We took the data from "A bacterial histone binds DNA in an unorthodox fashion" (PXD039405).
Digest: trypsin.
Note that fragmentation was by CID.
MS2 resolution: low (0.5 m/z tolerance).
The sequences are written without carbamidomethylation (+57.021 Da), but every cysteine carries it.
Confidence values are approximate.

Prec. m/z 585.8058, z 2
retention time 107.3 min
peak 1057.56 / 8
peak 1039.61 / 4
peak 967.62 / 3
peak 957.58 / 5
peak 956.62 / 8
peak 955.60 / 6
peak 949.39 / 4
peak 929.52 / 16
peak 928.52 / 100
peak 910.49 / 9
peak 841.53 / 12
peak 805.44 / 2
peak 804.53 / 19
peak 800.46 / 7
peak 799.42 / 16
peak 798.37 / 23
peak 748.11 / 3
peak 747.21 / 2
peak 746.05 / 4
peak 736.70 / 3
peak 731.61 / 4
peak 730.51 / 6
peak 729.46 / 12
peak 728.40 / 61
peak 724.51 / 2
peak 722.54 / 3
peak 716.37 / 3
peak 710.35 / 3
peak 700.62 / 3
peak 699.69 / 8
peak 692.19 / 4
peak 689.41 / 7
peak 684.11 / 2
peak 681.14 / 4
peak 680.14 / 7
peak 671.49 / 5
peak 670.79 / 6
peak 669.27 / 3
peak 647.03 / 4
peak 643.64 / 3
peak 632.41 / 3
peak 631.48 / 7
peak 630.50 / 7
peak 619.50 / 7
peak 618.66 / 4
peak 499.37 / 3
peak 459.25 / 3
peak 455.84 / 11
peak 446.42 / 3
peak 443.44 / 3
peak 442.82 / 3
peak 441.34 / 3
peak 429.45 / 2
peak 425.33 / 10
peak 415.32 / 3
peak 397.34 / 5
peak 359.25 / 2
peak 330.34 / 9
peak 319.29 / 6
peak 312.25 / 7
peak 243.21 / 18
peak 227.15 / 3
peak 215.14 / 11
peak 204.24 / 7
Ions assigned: 204.24 y2; 215.14 a2; 243.21 b2; 312.25 b3-H2O; 319.29 y3; 330.34 b3; 415.32 a4; 425.33 b4-H2O; 443.44 b4; 455.84 y8-H2O++; 671.49 b6-H2O; 689.41 b6; 710.35 y6-H2O; 728.40 y6; 729.46 y6 isotope; 841.53 y7; 910.49 y8-H2O; 928.52 y8; 929.52 y8 isotope; 967.62 b8; 1039.61 y9-H2O; 1057.56 y9
Candidate: IESLFVYDGK
Posterior probability: 99%
Modifications: none
Chemical formula: C55H83N11O17
Mass error: +0.2 ppm
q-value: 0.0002
From protein: Uncharacterized protein (Bd1355, Q6MNA5)
Protein's organism: Bdellovibrio bacteriovorus
Order taken from the database: F5-V6, G9-K10